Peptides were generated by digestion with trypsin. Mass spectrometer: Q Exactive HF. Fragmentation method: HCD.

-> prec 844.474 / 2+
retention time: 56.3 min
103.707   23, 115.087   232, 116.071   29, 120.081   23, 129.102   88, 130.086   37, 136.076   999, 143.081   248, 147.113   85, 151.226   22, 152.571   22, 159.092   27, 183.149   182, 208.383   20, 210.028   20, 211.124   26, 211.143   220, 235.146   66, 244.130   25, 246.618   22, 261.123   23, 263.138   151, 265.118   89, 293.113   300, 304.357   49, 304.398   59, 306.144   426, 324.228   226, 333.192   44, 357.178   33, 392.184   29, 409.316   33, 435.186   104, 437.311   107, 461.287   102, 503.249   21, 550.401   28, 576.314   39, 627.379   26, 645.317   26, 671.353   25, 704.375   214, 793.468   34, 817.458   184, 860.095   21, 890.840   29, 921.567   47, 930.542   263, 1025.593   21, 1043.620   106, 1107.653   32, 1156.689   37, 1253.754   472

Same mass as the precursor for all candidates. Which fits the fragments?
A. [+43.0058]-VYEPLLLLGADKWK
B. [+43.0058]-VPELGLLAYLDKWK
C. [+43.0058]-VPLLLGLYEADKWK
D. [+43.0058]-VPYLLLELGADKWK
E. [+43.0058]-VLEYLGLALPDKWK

(A)

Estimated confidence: 0.85
Peak annotations: 136.076 = imm Y | 1253.754 = y11 | 306.144 = b2 | 293.113 = internal YE | 930.542 = y8 | 143.081 = b1 | 115.087 = a1 | 324.228 = internal PLL | 211.143 = internal PL | 704.375 = y6 | 817.458 = y7 | 183.149 = internal PL-CO | 437.311 = internal PLLL | 1043.620 = y9 | 435.186 = b3 | 461.287 = y3 | 265.118 = internal YE-CO | 129.102 = y1-H2O | 147.113 = y1 | 333.192 = y2 | 576.314 = y4 | 130.086 = y1-NH3 | 357.178 = internal LGAD | 159.092 = imm W | 645.317 = b5 | 627.379 = y11^2 | 244.130 = internal DK | 503.249 = internal YEPL